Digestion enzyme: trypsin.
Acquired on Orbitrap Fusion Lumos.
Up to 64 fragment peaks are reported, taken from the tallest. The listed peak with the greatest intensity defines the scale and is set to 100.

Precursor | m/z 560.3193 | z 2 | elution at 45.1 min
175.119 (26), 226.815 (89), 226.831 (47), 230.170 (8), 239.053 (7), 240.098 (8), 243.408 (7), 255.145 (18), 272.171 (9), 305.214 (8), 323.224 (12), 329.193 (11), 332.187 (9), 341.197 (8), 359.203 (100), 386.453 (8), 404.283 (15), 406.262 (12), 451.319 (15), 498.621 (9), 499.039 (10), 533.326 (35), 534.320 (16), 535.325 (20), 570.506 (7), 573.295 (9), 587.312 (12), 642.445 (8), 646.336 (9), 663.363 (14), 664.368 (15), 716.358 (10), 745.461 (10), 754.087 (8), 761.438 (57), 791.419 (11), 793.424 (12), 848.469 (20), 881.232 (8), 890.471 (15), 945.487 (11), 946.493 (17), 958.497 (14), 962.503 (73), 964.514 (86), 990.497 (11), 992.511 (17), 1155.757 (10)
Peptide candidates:
  (+304.21)-VEIDSPR | secure, 98%
Share of listed intensity explained: 33% | Bond coverage: 5 of 6
Ion assignments: [(175.119, "y1"), (272.171, "y2"), (359.203, "y3"), (587.312, "y5"), (716.358, "y6"), (404.283, "b1"), (533.326, "b2"), (761.438, "b4"), (848.469, "b5"), (255.145, "y2-17"), (341.197, "y3-18"), (305.214, "tag ion")]